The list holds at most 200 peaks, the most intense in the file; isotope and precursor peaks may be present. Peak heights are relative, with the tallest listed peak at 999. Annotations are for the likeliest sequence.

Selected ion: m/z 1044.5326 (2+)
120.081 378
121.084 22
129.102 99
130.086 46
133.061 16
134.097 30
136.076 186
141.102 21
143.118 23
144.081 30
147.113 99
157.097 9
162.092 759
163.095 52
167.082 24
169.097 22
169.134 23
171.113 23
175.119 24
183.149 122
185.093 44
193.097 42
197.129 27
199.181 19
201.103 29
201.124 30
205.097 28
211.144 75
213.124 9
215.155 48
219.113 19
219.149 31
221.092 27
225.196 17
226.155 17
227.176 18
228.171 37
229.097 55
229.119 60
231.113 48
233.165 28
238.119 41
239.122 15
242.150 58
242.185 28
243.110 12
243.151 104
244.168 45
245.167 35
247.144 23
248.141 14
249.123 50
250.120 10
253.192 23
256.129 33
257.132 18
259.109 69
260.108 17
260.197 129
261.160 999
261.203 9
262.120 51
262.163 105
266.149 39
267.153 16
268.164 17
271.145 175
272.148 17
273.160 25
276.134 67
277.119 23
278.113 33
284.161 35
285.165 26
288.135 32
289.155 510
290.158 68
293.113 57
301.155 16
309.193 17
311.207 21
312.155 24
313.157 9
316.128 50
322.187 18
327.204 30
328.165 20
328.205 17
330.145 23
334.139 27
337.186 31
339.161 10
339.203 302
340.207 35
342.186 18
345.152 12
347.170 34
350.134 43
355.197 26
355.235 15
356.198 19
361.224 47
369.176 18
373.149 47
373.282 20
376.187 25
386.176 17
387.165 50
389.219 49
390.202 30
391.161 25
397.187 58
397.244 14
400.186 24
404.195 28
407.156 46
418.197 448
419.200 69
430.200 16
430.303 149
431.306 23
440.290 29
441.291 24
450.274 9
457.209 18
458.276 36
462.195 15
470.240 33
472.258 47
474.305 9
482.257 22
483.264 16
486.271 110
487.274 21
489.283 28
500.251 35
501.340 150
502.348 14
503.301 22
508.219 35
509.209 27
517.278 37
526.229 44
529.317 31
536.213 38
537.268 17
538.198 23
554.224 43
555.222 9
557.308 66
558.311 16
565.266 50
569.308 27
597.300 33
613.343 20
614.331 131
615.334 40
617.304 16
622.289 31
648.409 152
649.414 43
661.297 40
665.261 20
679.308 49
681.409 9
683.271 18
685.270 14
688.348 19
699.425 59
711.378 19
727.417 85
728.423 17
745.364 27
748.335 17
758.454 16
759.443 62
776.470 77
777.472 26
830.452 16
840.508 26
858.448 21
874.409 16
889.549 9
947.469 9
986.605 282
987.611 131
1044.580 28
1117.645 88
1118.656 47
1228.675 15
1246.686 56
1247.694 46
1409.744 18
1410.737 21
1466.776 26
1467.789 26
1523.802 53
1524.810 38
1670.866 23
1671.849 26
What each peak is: 147.113 is y1; 260.197 is y2; 373.282 is y3; 430.303 is y4; 501.340 is y5; 648.409 is y6; 776.470 is y7; 889.549 is y8; 986.605 is y9; 1117.645 is y10; 1246.686 is y11; 1409.744 is y12; 1466.776 is y13; 1523.802 is y14; 1670.866 is y15; 289.155 is b2; 418.197 is b3; 565.266 is b4; 622.289 is b5; 679.308 is b6; 129.102 is y1-H2O; 130.086 is y1-NH3; 242.185 is y2-H2O; 759.443 is y7-NH3; 1228.675 is y11-H2O; 271.145 is b2-H2O; 400.186 is b3-H2O; 661.297 is b6-H2O; 162.092 is a1; 261.160 is a2; 390.202 is a3; 537.268 is a4; 143.118 is int GI-CO; 171.113 is int GI; 183.149 is int PI-CO; 193.097 is int GY-CO; 199.181 is int IL-CO; 201.124 is int VE-CO; 205.097 is int FG; 211.144 is int PI; 219.113 is int FA; 221.092 is int GY; 227.176 is int IL; 229.119 is int VE; 242.150 is int IQ; 248.141 is int QF-CO; 249.123 is int EF-CO; 259.109 is int EF-H2O; 262.120 is int FGG; 276.134 is int QF; 277.119 is int EF; 278.113 is int GGY; 293.113 is int YE; 316.128 is int EFG-H2O; 334.139 is int EFG; 339.203 is int PIQ; 342.186 is int MPI; 347.170 is int QFA; 350.134 is int GYE; 355.235 is int AGIL; 376.187 is int VEF; 389.219 is int IQF; 391.161 is int EFGG; 404.195 is int QFAG; 407.156 is int GGYE; 470.240 is int MPIQ; 486.271 is int PIQF; 557.308 is int PIQFA; 614.331 is int PIQFAG; 120.081 is immonium F; 136.076 is immonium Y; 121.084 is immonium F 13C; 163.095 is a1 13C; 261.203 is y2 13C; 262.163 is a2 13C; 272.148 is b2-H2O 13C; 290.158 is b2 13C; 340.207 is int PIQ 13C; 419.200 is b3 13C; 431.306 is y4 13C; 487.274 is int PIQF 13C; 502.348 is y5 13C; 558.311 is int PIQFA 13C; 615.334 is int PIQFAG 13C; 649.414 is y6 13C; 777.472 is y7 13C; 987.611 is y9 13C; 1118.656 is y10 13C; 1247.694 is y11 13C; 1410.737 is y12 13C; 1467.789 is y13 13C; 1524.810 is y14 13C
Sequence: [Acetyl]-FVEFGGYEMPIQFAGILK
Match probability: 0.85
Mods: acetylation on the N-terminus; Chemical formula: C101H146N20O26S; Calculated mass: 2087.0438 Da; Mass error: +3.3 ppm; Intensity explained: 74%; Taxon: Treponema denticola; Precursor neutral mass: 2087.051 Da; Residues whose order the peaks leave open: F1-V2

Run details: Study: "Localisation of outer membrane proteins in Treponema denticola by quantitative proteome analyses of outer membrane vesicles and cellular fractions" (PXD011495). The specimen is from Treponema denticola ATCC 35405. Conditions of this sample: strain: ATCC 35405. Proteins were proteolysed with trypsin. The instrument in this experiment was Q Exactive; ions were fragmented by HCD.